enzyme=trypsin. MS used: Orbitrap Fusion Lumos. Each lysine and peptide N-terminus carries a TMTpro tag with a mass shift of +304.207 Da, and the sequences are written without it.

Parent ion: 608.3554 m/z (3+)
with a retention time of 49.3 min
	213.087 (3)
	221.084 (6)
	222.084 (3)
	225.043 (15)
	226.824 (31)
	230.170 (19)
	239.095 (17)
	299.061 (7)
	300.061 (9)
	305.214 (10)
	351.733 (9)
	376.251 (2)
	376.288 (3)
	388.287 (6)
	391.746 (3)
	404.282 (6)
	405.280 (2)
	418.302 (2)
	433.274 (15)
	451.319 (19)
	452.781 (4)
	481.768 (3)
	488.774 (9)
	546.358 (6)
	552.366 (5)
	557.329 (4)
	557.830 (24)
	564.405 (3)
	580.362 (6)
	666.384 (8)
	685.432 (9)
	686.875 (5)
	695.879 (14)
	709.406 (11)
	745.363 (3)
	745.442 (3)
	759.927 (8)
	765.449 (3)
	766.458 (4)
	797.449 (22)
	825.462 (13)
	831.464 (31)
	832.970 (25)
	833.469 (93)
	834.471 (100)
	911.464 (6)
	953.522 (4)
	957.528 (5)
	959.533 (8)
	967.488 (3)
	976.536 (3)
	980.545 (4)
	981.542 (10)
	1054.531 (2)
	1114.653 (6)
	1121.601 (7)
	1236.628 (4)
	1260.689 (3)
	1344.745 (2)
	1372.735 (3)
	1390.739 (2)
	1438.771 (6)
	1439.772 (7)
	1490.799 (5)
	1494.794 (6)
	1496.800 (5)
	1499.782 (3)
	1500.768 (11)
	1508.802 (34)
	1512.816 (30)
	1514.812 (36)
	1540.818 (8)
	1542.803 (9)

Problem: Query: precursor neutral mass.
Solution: (m/z − 1.00728) × 3 = 1822.044 Da.

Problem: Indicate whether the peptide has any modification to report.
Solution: Nope.

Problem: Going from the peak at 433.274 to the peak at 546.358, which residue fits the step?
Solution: Gap 113.084: leucine or isoleucine (L/I), residue mass 113.084.

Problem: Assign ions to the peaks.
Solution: 451.32 y1; 580.36 y2; 709.41 y3; 911.46 y5; 1121.60 y7; 433.27 b1; 546.36 b2; 351.73 b3^2; 1114.65 b7; 557.83 b7^2; 1372.74 b9; 686.88 b9^2; 685.43 b3-NH3; 391.75 b4-NH3^2; 405.28 a1; 1344.75 a9; 305.21 tag ion

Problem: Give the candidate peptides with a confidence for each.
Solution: {"QIRPLSDEEK": "very strong"}

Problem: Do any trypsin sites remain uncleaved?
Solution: Missed sites: 0.

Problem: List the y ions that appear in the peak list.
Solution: y1, y2, y3, y5 and y7.

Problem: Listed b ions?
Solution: b1, b2, b3, b7 and b9.